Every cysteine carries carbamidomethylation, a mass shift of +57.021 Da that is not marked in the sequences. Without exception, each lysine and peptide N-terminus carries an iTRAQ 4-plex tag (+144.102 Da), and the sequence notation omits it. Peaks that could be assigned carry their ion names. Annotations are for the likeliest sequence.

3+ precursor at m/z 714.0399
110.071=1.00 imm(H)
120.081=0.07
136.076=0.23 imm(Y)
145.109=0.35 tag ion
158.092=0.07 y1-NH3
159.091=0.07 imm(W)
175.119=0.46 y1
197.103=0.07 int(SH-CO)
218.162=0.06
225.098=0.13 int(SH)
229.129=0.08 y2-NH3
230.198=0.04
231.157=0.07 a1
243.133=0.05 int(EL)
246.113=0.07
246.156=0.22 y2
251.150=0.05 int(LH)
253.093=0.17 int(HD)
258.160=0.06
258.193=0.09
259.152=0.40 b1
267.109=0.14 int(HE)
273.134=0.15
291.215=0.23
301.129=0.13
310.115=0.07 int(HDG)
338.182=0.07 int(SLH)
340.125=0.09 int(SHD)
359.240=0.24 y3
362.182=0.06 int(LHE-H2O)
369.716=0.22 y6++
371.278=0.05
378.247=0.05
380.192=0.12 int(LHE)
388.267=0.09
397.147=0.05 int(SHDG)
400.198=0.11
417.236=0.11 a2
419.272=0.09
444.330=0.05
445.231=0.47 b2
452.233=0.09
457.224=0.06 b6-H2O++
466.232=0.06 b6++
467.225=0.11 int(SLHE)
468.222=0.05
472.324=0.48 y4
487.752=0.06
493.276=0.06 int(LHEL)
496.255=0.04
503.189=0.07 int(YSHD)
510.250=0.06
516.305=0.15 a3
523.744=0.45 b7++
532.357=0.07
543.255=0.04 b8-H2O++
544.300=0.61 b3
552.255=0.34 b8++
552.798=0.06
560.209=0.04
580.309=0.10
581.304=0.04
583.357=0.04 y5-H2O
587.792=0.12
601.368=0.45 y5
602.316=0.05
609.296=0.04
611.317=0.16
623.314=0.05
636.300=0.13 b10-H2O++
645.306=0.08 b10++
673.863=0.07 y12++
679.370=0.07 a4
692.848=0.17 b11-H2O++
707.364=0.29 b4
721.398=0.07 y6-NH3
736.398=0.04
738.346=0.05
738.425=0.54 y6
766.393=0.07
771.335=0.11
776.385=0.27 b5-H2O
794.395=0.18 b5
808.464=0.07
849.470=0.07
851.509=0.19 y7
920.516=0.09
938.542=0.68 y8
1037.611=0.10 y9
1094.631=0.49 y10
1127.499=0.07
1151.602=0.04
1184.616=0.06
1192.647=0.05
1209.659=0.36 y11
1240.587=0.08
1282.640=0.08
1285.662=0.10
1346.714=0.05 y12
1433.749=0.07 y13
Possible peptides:
* NWVYSHDGVSLHELLAR | 0.99
Modified residues: only the fixed ones
Bond coverage: 16 of 16
From protein: Frataxin, mitochondrial (Fxn, O35943)
Position in protein: 169-185
Species: Mus musculus

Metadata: The sample analysed here came from Mus musculus. Sample conditions: material: sperm; itraq mix: Cmtm4 knockout and wild type. Proteins were digested with trypsin. MS instrument: Q Exactive.